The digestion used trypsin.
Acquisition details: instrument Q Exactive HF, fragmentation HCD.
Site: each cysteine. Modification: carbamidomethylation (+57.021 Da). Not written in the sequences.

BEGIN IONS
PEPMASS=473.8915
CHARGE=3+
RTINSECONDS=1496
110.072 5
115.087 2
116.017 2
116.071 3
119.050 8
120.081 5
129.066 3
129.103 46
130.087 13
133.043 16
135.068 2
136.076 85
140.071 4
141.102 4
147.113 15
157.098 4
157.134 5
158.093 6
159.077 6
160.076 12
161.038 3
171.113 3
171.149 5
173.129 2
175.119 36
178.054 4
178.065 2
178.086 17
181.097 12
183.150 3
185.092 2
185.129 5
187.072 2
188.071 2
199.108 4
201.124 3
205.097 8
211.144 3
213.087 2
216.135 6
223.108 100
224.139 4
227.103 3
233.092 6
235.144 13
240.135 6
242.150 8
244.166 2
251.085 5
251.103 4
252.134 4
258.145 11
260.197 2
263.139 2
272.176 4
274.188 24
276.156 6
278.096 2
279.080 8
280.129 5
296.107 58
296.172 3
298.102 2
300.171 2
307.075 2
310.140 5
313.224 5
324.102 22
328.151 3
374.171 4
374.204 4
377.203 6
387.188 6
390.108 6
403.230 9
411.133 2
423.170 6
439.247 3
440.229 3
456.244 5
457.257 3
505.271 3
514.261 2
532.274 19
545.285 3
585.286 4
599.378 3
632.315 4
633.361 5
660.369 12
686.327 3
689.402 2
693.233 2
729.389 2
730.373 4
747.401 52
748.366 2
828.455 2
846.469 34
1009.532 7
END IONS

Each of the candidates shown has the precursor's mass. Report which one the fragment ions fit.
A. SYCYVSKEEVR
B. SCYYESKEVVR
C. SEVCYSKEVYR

Candidate A. A count of matched b and y ions gives 13 for A, 6 for B and 1 for C.

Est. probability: 0.99
What each peak is:
* 223.11 = a2
* 136.08 = imm(Y)
* 296.11 = int YC-CO
* 747.40 = y6
* 175.12 = y1
* 846.47 = y7
* 274.19 = y2
* 324.10 = int YC
* 532.27 = y4
* 133.04 = imm(C(cam))
* 235.14 = int YV-CO
* 660.37 = y5
* 258.15 = int KE
* 403.23 = y3
* 1009.53 = y8
* 423.17 = int CYV
* 240.14 = int KE-H2O
* 233.09 = b2-H2O
* 216.14 = int SK
* 158.09 = y1-NH3
* 387.19 = int KEE
* 374.20 = y6++
* 730.37 = y6-NH3
* 251.10 = b2
* 585.29 = y9++
* 505.27 = y8++
* 729.39 = y6-H2O
* 411.13 = b3
* 828.46 = y7-H2O
* 263.14 = int YV
* 514.26 = y4-H2O